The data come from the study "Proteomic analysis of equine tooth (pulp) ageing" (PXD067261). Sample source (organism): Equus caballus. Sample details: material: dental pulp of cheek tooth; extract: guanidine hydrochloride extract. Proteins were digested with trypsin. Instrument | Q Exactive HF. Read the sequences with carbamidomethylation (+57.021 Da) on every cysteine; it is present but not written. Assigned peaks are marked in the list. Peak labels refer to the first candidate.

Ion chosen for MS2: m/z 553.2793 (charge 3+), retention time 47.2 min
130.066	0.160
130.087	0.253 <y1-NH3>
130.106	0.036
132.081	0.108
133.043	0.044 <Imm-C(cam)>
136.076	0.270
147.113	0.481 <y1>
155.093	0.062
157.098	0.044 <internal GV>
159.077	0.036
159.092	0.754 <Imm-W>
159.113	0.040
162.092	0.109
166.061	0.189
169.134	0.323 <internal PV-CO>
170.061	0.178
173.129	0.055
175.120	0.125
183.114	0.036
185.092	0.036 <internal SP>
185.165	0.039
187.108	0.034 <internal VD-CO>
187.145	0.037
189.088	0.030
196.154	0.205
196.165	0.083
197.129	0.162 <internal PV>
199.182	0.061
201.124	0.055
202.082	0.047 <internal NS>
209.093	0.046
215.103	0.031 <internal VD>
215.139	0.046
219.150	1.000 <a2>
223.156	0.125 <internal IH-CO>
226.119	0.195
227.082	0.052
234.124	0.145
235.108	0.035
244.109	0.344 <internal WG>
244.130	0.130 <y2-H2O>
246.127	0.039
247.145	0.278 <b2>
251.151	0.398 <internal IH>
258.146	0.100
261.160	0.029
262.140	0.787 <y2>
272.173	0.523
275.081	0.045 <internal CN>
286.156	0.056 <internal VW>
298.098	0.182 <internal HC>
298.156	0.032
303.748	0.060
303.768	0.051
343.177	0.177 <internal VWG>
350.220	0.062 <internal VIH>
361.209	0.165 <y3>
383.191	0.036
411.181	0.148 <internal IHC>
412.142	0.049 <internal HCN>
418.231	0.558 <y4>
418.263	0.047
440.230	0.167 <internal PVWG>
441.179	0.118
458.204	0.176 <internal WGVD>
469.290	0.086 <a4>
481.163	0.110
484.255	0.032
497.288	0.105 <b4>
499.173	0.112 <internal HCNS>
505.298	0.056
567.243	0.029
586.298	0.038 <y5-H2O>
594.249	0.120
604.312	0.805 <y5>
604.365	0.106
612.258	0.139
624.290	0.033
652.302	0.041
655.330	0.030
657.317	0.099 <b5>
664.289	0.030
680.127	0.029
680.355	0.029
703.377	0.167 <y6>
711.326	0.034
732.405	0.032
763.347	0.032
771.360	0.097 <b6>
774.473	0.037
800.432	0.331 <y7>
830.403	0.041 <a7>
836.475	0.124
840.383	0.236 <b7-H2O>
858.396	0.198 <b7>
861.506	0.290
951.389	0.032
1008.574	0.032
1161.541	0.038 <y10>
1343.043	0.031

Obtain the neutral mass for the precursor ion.
1656.816 Da, where the mass equals 3 times (m/z − 1.00728).

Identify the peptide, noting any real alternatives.
FVIHCNSPVWGVDK (prob. 99%)